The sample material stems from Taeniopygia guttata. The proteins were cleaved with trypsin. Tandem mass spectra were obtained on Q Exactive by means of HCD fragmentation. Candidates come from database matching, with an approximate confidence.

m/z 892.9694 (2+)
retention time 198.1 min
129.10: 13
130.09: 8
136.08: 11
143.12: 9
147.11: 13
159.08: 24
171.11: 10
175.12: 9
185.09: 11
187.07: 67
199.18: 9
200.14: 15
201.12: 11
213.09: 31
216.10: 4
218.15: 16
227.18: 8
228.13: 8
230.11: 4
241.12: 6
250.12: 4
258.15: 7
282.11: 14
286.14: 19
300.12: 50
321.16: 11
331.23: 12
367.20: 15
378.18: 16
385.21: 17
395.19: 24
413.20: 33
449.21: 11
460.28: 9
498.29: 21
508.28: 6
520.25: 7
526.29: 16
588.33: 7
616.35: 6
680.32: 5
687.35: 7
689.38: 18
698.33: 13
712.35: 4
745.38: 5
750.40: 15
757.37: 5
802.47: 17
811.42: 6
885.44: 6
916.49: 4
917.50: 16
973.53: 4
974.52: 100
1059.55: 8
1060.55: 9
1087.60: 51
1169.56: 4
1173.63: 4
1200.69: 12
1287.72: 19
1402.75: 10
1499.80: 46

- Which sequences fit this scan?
  DAVPDSLLGDLTQQ[Deamidated]LAK
Confidence: 95%
Other possibilities: -

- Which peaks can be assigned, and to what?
  147.11 y1, 218.15 y2, 331.23 y3, 460.28 y4, 588.33 y5, 689.38 y6, 802.47 y7, 917.50 y8, 974.52 y9, 1087.60 y10, 1200.69 y11, 1287.72 y12, 1402.75 y13, 1499.80 y14, 750.40 y14^2, 187.07 b2, 286.14 b3, 698.33 b7, 811.42 b8, 129.10 y1-H2O, 130.09 y1-NH3, 200.14 y2-H2O, 201.12 y2-NH3, 680.32 b7-H2O, 159.08 a2, 258.15 a3, 143.12 int(AV-CO), 171.11 int(AV), 185.09 int(PD-CO), 199.18 int(LL-CO), 213.09 int(PD), 227.18 int(LL), 230.11 int(TQ), 282.11 int(PDS-H2O), 300.12 int(PDS), 413.20 int(PDSL), 526.29 int(PDSLL)

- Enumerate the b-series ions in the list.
  b2, b3, b7 and b8.

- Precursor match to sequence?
  Compared with the calculated m/z (892.9675), the error amounts to +2.2 ppm.